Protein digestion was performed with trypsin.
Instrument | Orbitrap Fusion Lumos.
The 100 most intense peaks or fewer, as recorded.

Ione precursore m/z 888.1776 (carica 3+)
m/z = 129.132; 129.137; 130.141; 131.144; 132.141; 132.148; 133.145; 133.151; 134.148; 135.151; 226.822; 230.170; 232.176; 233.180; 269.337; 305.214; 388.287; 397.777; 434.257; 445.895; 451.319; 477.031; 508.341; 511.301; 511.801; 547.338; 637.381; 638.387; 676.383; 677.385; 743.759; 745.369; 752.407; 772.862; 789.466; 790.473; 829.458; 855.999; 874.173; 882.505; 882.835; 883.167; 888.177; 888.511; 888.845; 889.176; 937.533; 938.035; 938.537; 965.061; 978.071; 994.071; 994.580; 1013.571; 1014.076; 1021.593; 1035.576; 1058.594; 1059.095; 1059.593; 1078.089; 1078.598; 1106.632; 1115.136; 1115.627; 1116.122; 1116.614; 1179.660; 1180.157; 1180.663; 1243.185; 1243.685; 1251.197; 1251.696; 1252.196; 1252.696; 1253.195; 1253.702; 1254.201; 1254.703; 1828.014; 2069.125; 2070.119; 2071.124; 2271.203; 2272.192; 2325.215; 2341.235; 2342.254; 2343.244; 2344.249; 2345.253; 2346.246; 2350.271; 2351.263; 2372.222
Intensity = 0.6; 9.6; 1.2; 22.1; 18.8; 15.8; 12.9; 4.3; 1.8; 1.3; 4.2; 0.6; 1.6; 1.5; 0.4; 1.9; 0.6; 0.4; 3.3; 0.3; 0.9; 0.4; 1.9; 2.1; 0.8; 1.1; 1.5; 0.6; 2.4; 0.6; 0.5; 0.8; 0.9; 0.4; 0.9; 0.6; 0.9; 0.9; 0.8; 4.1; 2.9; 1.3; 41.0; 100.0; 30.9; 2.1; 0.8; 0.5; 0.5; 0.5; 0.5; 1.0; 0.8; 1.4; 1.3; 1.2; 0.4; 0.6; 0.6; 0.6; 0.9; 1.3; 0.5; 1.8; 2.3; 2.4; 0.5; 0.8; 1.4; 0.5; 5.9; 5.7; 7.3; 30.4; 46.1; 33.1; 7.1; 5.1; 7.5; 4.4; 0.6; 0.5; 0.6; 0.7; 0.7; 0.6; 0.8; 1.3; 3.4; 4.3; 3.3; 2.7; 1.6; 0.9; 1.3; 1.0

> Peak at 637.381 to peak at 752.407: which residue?
Taking the difference yields 115.026, in agreement with aspartate (D), residue mass 115.027.

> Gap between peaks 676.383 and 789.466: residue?
With a residue mass of 113.084, leucine or isoleucine (L/I) matches the gap of 113.083.

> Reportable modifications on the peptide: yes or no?
Yes - a TMTpro tag on the N-terminus, a TMTpro tag on K6 and a TMTpro tag on K14.

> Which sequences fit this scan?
{"(tmtpro)-EIEIYK(tmtpro)QELRDEGK(tmtpro)": "confident"}

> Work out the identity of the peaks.
888.511 p 3+ 13C, 888.177 p 3+, 888.845 p 3+ 13C2, 131.144 reporter, 132.141 reporter, 132.148 reporter, 133.145 reporter, 129.137 reporter, 133.151 reporter, 882.505 p-NH3 3+, 434.257 b1, 882.835 p-NH3 3+ 13C, 676.383 b3, 511.301 y6 2+, 889.176 p 3+ 13C3, 305.214 intact tag, 508.341 y2, 134.148 reporter, 1115.136 y13 2+, 637.381 y3, 1013.571 b11 2+, 1078.598 b12 2+ 13C, 1014.076 b11 2+ 13C, 135.151 reporter, 883.167 p-NH3 3+ 13C2, 1021.593 y6, 130.141 reporter, 547.338 b2, 994.071 y11 2+, 789.466 b4, 1078.089 b12 2+, 752.407 y4, 855.999 y9 2+, 451.319 y1, 994.580 y11 2+ 13C, 937.533 y10 2+, 511.801 y6 2+ 13C, 1059.593 y12 2+ 13C2, 677.385 b3 13C, 1059.095 y12 2+ 13C, 1058.594 y12 2+, 790.473 b4 13C, 129.132 reporter, 638.387 y3 13C, 938.035 y10 2+ 13C, 938.537 y10 2+ 13C2, 743.759 y13 3+, 1106.632 y13-NH3 2+